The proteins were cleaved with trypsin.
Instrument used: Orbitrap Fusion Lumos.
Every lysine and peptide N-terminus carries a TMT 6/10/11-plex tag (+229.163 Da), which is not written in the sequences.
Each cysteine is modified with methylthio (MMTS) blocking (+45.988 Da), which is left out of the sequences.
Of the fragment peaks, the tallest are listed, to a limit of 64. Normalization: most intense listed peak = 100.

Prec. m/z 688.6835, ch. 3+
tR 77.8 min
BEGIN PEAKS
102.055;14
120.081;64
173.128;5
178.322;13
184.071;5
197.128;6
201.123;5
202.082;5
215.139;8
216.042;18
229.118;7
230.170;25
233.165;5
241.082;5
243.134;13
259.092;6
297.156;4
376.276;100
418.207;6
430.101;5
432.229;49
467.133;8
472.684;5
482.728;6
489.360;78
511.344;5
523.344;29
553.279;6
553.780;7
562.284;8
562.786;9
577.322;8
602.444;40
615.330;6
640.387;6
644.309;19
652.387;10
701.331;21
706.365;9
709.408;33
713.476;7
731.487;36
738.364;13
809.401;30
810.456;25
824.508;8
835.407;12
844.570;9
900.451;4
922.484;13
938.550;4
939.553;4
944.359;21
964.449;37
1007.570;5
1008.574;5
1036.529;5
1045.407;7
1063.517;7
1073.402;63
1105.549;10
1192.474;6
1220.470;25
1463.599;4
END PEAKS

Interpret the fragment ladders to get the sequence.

Precursor at m/z 688.6835 and 3+, hence neutral mass 2063.029 Da.

y series | from C-terminus | start H2O + H+ (19.018):
y1 376.276: +357.258 = K(+229.16)
y2 489.360: +113.084 = L/I
y3 602.444: +113.084 = L/I
y4 731.487: +129.043 = E
y5 844.570: +113.083 = L/I
Subtracting the last y ion from MH+: 1219.47 = unidentified residues

Here is the b series, read from the N-terminus and starting from a proton (1.007):
b2 432.229: +431.222 = a mass that would fit A + M, or D + S, after taking off the terminal +229.16
b4 644.309: +212.080 = a mass that would fit D + P
b5 701.331: +57.022 = G
b6 944.359: +243.028 = Y(+79.97)
b7 1073.402: +129.043 = E
b8 1220.470: +147.068 = F

Sequence with mass gaps: {431.222}{212.080}GY[+79.9663]EFLELLK. Read L as L or I.

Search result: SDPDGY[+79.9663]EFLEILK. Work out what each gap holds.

Gap 431.222 -> [+229.1629]-SD (431.222)
Gap 212.080 -> PD (212.080)
Whole peptide: calculated 2063.027 Da, measured 2063.029.

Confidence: secure, 99%
Peak labels:
mz,ion
376.276,y1
489.360,y2
602.444,y3
731.487,y4
844.570,y5
432.229,b2
644.309,b4
701.331,b5
944.359,b6
1073.402,b7
1220.470,b8
713.476,y4-H2O
1045.407,a7
1192.474,a8
215.139,LE-CO internal
243.134,LE internal
430.101,GY[+79.9663]E internal
102.055,immonium E
120.081,immonium F
216.042,immonium Y(ph)
230.170,tag ion